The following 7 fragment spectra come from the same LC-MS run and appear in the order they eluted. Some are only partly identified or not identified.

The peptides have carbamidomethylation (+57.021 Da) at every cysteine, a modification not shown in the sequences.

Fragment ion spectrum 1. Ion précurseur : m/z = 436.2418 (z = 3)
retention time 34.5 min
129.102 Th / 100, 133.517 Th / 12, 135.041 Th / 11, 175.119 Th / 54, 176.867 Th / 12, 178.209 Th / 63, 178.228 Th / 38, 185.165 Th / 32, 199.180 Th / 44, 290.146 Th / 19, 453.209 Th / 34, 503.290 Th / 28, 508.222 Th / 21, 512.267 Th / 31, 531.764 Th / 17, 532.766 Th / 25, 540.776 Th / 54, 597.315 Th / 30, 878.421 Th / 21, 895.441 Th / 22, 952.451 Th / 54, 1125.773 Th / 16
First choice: LLKEQK[GG]YDR (95%)
Measured neutral mass: 1305.704 Da
Ion assignments: y7²⁺ 540.776 | y1 175.119 | y6 952.451 | a2 199.180 | y3 453.209 | y8²⁺ 597.315 | y2 290.146 | y7-H2O²⁺ 531.764

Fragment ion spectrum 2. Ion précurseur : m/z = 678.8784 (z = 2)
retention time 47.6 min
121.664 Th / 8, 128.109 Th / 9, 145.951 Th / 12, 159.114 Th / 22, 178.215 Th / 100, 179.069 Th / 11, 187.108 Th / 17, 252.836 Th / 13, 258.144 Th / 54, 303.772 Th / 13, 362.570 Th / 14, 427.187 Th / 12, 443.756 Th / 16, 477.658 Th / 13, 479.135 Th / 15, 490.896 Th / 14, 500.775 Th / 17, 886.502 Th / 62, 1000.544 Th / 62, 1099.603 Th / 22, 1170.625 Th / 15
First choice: SVAVNPK[GG]EIASK (75%) or SVAVNPKEIASK[GG] (15%)
Measured neutral mass: 1355.742 Da
Ion assignments (top candidate): y8 1000.544 | y7 886.502 | b3 258.144 | y9 1099.603 | a2 159.114 | b2 187.108 | y8²⁺ 500.775 | y7²⁺ 443.756

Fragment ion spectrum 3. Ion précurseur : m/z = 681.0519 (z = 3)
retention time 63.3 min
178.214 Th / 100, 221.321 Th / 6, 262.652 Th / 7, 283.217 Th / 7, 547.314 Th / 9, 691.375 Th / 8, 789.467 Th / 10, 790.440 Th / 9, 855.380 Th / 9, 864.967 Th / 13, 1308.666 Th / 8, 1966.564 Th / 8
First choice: AKIPGTGALASAAAAVSGSK[GG]AK (55%) or AKIPGTGALASAAAAVSGSKAK[GG] (5%)
Measured neutral mass: 2040.134 Da
Ion assignments (top candidate): y19²⁺ 864.967 | y7 790.440 | y4 547.314 | y6 691.375

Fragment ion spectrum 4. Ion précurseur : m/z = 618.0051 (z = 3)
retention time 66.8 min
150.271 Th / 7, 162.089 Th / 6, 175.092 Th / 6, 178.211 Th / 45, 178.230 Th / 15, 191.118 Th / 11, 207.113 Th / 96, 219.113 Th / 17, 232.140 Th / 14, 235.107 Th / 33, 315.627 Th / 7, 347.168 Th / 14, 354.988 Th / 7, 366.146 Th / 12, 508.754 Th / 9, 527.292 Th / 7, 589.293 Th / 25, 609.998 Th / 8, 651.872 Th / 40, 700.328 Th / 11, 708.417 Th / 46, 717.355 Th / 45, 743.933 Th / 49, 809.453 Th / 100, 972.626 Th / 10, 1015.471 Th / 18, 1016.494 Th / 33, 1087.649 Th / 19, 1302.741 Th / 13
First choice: SFMALSQDIQKTIK[GG]K (50%) or SFMALSQDIQK[GG]TIKK (25%) or SFMALSQDIQKTIKK[GG] (15%)
Measured neutral mass: 1850.993 Da
Ion assignments (top candidate): y13²⁺ 809.453 | a2 207.113 | y12²⁺ 743.933 | y11²⁺ 708.417 | y10²⁺ 651.872 | b2 235.107 | y8 1087.649 | y10 1302.741 | b3 366.146 | y7 972.626

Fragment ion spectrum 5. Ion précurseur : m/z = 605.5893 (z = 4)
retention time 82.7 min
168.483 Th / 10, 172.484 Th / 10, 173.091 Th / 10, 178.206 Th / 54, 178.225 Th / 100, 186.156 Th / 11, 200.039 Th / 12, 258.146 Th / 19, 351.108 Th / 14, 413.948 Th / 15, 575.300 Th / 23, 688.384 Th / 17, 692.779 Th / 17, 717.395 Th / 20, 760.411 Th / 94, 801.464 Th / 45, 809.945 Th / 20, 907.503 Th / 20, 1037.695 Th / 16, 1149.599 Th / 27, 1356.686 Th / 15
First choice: LGAK[GG]LGFVSGLINQGKVEAFEK (60%)
Measured neutral mass: 2418.328 Da
Ion assignments: y14²⁺ 760.411 | b7 801.464 | y10 1149.599 | y10²⁺ 575.300 | y15²⁺ 809.945 | y2-H2O 258.146 | y12²⁺ 688.384

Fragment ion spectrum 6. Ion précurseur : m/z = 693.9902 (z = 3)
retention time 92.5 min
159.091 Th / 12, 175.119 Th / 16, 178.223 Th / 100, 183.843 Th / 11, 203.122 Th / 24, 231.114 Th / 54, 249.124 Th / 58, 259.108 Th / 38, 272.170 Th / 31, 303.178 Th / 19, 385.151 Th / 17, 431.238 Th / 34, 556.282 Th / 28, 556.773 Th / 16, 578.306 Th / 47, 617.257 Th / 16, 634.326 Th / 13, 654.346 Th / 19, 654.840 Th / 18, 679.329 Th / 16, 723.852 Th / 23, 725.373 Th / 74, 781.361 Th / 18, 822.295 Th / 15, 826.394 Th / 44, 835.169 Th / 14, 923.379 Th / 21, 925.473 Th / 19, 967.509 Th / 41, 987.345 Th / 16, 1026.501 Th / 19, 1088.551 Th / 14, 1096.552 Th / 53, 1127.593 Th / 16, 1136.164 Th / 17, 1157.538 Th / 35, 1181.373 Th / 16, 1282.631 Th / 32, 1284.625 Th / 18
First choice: EFGSVDYWEK[GG]FFQQR (99%)
Measured neutral mass: 2078.949 Da
Ion assignments: y5 725.373 | a2 249.124 | y7 1096.552 | y4 578.306 | y6 967.509 | b2-H2O 259.108 | y3 431.238 | y8 1282.631 | y2 303.178 | y1 175.119 | b6-H2O 617.257 | imm(W) 159.091

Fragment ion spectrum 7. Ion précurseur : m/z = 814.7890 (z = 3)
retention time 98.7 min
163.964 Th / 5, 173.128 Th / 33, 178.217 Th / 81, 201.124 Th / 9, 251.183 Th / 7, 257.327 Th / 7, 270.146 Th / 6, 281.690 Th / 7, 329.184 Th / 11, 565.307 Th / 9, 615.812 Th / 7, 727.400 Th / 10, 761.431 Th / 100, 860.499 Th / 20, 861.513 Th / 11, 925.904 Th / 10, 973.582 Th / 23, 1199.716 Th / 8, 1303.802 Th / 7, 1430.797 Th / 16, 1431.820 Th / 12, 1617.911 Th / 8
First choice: SIQLDGLVWGASK[GG]LVPVGYGIR (90%)
Measured neutral mass: 2441.345 Da
Ion assignments: y7 761.431 | a2 173.128 | y9 973.582 | y8 860.499 | y13 1430.797 | b3 329.184 | b7 727.400 | y5 565.307 | b2 201.124

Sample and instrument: Sample from Homo sapiens. The protein sample was treated with trypsin for digestion. Run on Orbitrap Fusion Lumos, fragmented with HCD.